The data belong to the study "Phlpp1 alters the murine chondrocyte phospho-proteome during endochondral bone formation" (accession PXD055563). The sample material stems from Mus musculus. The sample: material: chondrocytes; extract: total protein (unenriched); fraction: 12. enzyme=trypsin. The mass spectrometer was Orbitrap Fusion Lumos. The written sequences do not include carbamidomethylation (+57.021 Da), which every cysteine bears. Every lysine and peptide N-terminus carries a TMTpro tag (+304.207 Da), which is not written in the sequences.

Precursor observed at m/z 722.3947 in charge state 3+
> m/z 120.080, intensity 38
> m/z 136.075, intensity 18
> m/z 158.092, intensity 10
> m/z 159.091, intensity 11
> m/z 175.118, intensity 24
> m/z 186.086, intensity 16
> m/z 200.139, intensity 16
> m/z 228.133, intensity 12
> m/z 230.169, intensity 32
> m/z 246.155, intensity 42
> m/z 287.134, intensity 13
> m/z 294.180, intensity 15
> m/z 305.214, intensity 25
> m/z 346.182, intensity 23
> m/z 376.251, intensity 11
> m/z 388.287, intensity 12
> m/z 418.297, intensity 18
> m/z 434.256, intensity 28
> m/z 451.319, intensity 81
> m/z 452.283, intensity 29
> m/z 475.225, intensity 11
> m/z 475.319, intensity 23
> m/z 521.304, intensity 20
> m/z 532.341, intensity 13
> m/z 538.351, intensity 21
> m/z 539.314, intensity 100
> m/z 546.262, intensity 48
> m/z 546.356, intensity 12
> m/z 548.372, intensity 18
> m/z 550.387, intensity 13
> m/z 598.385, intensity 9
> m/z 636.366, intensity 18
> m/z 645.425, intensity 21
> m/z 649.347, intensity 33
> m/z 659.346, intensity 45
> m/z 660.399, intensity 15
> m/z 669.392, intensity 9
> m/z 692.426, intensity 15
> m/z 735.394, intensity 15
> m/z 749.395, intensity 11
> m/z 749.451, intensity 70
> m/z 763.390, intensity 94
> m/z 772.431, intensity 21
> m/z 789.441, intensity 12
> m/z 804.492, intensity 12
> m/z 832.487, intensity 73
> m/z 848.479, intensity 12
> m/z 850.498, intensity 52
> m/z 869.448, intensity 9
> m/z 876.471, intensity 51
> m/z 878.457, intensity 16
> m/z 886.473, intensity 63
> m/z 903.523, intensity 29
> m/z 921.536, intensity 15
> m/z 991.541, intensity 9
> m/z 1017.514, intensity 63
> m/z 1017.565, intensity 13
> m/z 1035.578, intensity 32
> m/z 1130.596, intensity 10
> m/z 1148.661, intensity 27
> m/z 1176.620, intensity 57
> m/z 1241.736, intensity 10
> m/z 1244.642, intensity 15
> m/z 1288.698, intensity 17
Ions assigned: 175.118 y1+ +R, 346.182 y3+ +NG, 475.225 y4+ +E, 546.262 y5+ +A, 659.346 y6+ +L, 772.431 y7+ +L, 886.473 y8+ +N, 1017.514 y9+ +M, 1130.596 y10+ +L, 1244.642 y11+ +N, 452.283 b1+ +F, 539.314 b2+ +S, 636.366 b3+ +P, 749.451 b4+ +L, 850.498 b5+ +T, 921.536 b6+ +A, 1035.578 b7+ +N, 1148.661 b8+ +L, 158.092 y1-NH3+, 869.448 y8-NH3+, 521.304 b2-H2O+, 832.487 b5-H2O+, 903.523 b6-H2O+, 1017.565 b7-H2O+, 186.086 internal AN, 200.139 internal NL-CO, 228.133 internal NL, 287.134 internal TAN, 120.080 F immonium, 305.214 tag ion
Putative peptide: FSPLTANLMNLLAENGR
Reliability: firm
Modified residues: only the fixed ones | Chemical formula: C89[13C]7H158N24[15N]2O28S | Precursor error: -0.6 ppm | Matched intensity: 54% | Bond coverage: 15 of 16 | Protein: ATP synthase peripheral stalk subunit OSCP, mitochondrial (Atp5po, Q9DB20) | Measured neutral mass: 2164.162 Da | Order not fixed by the main ion series: N15-G16